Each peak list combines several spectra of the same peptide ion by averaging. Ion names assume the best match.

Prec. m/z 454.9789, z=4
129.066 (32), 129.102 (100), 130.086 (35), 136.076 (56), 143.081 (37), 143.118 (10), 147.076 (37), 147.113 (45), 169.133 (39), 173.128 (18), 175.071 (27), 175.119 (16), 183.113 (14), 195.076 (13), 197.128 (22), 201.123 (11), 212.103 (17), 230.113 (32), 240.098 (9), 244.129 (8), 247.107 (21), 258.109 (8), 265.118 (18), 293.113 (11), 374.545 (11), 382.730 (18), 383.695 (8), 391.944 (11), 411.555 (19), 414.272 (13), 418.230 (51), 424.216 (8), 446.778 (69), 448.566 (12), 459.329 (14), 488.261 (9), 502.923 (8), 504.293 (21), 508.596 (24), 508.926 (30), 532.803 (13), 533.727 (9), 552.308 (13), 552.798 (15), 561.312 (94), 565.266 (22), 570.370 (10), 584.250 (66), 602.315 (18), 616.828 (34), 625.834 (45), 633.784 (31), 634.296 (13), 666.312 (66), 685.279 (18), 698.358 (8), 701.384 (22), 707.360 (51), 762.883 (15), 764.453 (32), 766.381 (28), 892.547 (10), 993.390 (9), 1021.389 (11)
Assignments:
- 129.102: y(1)-H2O
- 130.086: y(1)-NH3
- 136.076: immonium Y
- 147.076: a(2)
- 147.113: y(1)
- 175.071: b(2)
- 212.103: int TQ-H2O
- 230.113: int TQ
- 244.129: int N(+0.98)K
- 258.109: b(3)-H2O
- 265.118: int YE-CO
- 293.113: int YE
- 374.545: y(11)+++
- 382.730: y(7)++
- 414.272: y(4)
- 446.778: y(8)++
- 504.293: y(9)++
- 532.803: y(10)++
- 552.798: y(11)-NH3++
- 561.312: y(11)++
- 570.370: y(5)
- 616.828: y(12)-H2O++
- 625.834: y(12)++
- 698.358: y(13)-H2O++
- 707.360: y(13)++
- 762.883: y(14)-NH3++
- 764.453: y(7)
- 892.547: y(8)
Interpretation: SSTQYEGGN(+0.98)KGHRPAVK
Certainty: very strong
Alternatives: n/a
Modifications: deamidation on N9
Calculated mass: 1815.8864 Da
Intensity explained: 53%
Bonds covered: 11 of 16
From protein: Glutamine synthetase (glnA, P0A9C5)
Residues: 161-177

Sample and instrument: Species: Escherichia coli. Fragmentation type: HCD.